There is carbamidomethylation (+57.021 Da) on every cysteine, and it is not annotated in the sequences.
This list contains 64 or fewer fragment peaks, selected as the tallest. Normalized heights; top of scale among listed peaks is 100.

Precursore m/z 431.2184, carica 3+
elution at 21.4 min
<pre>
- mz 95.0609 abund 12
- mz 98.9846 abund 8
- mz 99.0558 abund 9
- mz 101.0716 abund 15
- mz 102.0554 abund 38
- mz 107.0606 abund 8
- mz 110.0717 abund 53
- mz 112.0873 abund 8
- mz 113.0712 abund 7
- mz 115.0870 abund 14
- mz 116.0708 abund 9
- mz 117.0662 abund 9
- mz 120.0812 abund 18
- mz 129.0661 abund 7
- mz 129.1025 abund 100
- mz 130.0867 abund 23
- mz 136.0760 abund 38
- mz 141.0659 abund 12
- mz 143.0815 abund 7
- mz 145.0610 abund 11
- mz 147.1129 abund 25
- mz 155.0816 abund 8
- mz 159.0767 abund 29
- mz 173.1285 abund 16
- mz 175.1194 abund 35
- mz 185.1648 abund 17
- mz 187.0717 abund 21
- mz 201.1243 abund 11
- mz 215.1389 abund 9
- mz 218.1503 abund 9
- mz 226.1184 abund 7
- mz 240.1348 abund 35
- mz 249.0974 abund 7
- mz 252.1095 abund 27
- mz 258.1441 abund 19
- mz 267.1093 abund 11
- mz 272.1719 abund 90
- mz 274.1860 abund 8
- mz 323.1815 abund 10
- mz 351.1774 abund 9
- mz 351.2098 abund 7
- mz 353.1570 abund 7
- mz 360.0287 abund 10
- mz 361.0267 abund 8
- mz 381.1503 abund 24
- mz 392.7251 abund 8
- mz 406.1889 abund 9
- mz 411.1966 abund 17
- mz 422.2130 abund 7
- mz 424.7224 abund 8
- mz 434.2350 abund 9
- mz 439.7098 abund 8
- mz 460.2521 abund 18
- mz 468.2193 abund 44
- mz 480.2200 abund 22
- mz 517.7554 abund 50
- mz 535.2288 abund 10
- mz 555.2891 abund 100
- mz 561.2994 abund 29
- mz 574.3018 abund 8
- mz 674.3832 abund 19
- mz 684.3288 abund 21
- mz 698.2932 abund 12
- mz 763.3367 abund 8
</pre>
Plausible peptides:
#1 GSIVGGHEPGEPR	99%
Mods: none
Molecular formula: C54H86N18O19
Mass error: +1.3 ppm
Matched intensity: 48%
Protein: Proto-oncogene tyrosine-protein kinase receptor Ret (RET, P07949)
Position in protein: 588-600
Protein's organism: Homo sapiens
Residues the ladder does not order: G1-S2, P9-E11
Annotated peaks:
<pre>
- mz 95.0609 abund 12 <none>
- mz 98.9846 abund 8 <none>
- mz 99.0558 abund 9 <none>
- mz 101.0716 abund 15 <none>
- mz 102.0554 abund 38 <Imm-E>
- mz 107.0606 abund 8 <none>
- mz 110.0717 abund 53 <Imm-H>
- mz 112.0873 abund 8 <Imm-R-NH3>
- mz 113.0712 abund 7 <none>
- mz 115.0870 abund 14 <none>
- mz 116.0708 abund 9 <none>
- mz 117.0662 abund 9 <a2>
- mz 120.0812 abund 18 <none>
- mz 129.0661 abund 7 <none>
- mz 129.1025 abund 100 <none>
- mz 130.0867 abund 23 <none>
- mz 136.0760 abund 38 <none>
- mz 141.0659 abund 12 <none>
- mz 143.0815 abund 7 <none>
- mz 145.0610 abund 11 <b2>
- mz 147.1129 abund 25 <none>
- mz 155.0816 abund 8 <none>
- mz 159.0767 abund 29 <none>
- mz 173.1285 abund 16 <none>
- mz 175.1194 abund 35 <y1>
- mz 185.1648 abund 17 <none>
- mz 187.0717 abund 21 <none>
- mz 201.1243 abund 11 <none>
- mz 215.1389 abund 9 <none>
- mz 218.1503 abund 9 <none>
- mz 226.1184 abund 7 <none>
- mz 240.1348 abund 35 <b3-H2O>
- mz 249.0974 abund 7 <none>
- mz 252.1095 abund 27 <int(GGH)>
- mz 258.1441 abund 19 <b3>
- mz 267.1093 abund 11 <none>
- mz 272.1719 abund 90 <y2>
- mz 274.1860 abund 8 <none>
- mz 323.1815 abund 10 <none>
- mz 351.1774 abund 9 <int(VGGH)>
- mz 351.2098 abund 7 <none>
- mz 353.1570 abund 7 <none>
- mz 360.0287 abund 10 <none>
- mz 361.0267 abund 8 <none>
- mz 381.1503 abund 24 <int(GGHE)>
- mz 392.7251 abund 8 <none>
- mz 406.1889 abund 9 <none>
- mz 411.1966 abund 17 <y7++>
- mz 422.2130 abund 7 <none>
- mz 424.7224 abund 8 <none>
- mz 434.2350 abund 9 <none>
- mz 439.7098 abund 8 <y8++>
- mz 460.2521 abund 18 <none>
- mz 468.2193 abund 44 <y9++>
- mz 480.2200 abund 22 <none>
- mz 517.7554 abund 50 <y10++>
- mz 535.2288 abund 10 <none>
- mz 555.2891 abund 100 <y5>
- mz 561.2994 abund 29 <none>
- mz 574.3018 abund 8 <y11++>
- mz 674.3832 abund 19 <none>
- mz 684.3288 abund 21 <y6>
- mz 698.2932 abund 12 <none>
- mz 763.3367 abund 8 <none>
</pre>

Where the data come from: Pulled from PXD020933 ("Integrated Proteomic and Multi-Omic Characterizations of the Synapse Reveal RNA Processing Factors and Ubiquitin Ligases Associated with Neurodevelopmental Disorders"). Species in the dataset: Homo sapiens and Mus musculus. The sample: strain: hiPSC-derived induced neurons; material: induced neurons; time: 3 weeks; extract: postsynaptic density fraction. Peptides were produced with trypsin as the protease. MS instrument: Q Exactive | fragmentation: HCD.